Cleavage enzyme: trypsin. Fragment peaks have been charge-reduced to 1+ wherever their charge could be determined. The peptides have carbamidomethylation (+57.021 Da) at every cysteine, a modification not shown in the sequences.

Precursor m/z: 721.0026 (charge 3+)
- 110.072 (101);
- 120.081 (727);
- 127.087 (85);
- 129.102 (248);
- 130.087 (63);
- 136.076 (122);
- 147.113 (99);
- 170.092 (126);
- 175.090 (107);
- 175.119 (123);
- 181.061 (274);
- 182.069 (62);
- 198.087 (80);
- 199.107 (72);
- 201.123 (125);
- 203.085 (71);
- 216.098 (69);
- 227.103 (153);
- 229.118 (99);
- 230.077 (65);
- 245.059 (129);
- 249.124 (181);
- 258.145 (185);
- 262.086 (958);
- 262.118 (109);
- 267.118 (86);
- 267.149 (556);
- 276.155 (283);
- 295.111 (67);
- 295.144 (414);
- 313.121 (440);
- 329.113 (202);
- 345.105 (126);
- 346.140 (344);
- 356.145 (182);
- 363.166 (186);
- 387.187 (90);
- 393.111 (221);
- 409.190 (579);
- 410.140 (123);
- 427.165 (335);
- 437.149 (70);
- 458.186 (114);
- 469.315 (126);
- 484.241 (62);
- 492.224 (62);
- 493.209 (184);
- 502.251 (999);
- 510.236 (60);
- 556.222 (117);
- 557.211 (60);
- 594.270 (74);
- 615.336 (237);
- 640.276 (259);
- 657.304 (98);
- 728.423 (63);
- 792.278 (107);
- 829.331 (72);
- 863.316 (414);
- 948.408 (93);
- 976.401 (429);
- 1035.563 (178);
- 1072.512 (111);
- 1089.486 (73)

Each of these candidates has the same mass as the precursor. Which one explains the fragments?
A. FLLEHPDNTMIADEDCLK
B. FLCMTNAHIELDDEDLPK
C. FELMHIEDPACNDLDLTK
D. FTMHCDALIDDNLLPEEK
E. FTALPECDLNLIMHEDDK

D fits best. The matched b and y ions number 1 for A, 1 for B, 1 for C, 11 for D and 2 for E.

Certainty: confident
Fragment assignments: immonium H (110.072), immonium F (120.081), y1-18 (129.102), y1-17 (130.087), y1 (147.113), b2 (249.124), y2-18 (258.145), y2 (276.155), int(DDN) (345.105), int(PEE) (356.145), y3-18 (387.187), int(IDDN) (458.186), y4-18 (484.241), y4 (502.251), y5 (615.336), y6 (728.423), b6 (792.278), b7 (863.316), a8 (948.408), b8 (976.401), y9 (1072.512), b9 (1089.486)